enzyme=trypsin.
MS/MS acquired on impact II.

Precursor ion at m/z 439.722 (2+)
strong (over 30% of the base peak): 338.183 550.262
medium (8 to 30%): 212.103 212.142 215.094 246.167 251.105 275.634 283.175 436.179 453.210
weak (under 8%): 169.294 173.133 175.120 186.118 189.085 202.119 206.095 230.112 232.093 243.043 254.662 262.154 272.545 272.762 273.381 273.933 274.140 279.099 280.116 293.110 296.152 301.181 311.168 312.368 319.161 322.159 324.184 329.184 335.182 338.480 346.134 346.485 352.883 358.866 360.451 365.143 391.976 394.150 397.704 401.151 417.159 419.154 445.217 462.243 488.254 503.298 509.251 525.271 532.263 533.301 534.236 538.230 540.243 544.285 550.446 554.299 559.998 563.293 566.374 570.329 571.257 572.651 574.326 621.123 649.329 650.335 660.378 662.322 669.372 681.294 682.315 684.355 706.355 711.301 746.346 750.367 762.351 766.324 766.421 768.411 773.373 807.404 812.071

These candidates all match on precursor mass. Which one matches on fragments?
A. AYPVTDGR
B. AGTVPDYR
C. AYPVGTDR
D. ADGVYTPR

Chosen: B (AGTVPDYR). Counting the matched b and y ions gives 3 for A, 10 for B, 4 for C and 2 for D.

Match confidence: 0.99
Fragment assignments: y2 at 338.183; y4 at 550.262; b3-H2O at 212.103; y4++ at 275.634; y3-NH3 at 436.179; int. DY-CO at 251.105; y3 at 453.210; y6 at 750.367; b3 at 230.112; b4-H2O at 311.168; y7 at 807.404; y1 at 175.120; int. DY at 279.099; y5 at 649.329; a3 at 202.119; b4 at 329.184